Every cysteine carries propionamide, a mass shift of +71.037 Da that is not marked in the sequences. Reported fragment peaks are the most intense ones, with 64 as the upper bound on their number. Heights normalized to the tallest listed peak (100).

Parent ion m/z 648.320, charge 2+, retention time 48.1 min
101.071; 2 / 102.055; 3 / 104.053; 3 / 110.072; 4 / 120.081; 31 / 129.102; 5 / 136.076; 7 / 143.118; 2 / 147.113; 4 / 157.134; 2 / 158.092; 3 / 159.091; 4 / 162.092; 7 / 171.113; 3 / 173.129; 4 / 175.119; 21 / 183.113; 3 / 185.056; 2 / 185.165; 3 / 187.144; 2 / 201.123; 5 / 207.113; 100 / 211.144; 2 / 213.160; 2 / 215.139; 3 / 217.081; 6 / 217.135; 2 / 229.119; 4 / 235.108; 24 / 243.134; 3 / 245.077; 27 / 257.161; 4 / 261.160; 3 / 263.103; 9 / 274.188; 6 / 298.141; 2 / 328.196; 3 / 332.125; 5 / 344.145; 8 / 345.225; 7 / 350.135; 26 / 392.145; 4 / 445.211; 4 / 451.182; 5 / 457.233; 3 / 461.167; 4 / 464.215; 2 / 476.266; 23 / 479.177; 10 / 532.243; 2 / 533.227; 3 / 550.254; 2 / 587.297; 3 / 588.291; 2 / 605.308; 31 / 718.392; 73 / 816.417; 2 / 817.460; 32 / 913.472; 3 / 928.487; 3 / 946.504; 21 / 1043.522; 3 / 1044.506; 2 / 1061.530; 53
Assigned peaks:
mz,ion
175.12,y1
274.19,y2
345.23,y3
476.27,y4
605.31,y5
718.39,y6
817.46,y7
946.50,y8
1061.53,y9
235.11,b2
350.14,b3
479.18,b4
158.09,y1-NH3
257.16,y2-NH3
328.20,y3-NH3
587.30,y5-H2O
928.49,y8-H2O
1043.52,y9-H2O
1044.51,y9-NH3
332.13,b3-H2O
461.17,b4-H2O
207.11,a2
451.18,a4
143.12,internal AV-CO
171.11,internal AV
185.17,internal VL-CO
201.12,internal EV-CO
213.16,internal VL
215.14,internal LE-CO
217.08,internal DE-CO
229.12,internal EV
243.13,internal LE
245.08,internal DE
263.10,internal FD
344.15,internal DEV
392.15,internal FDE
445.21,internal LEMA
457.23,internal DEVL
102.06,immonium E
104.05,immonium M
120.08,immonium F
Rank 1: SFDEVLEMAVR, firm, 99%
Modified residues: none
Chemical formula: C56H90N14O19S
Monoisotopic mass: 1294.6227 Da
Matched intensity: 89%
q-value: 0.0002
Precursor neutral mass: 1294.625 Da

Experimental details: The sample was digested using trypsin. Source instrument: Q Exactive.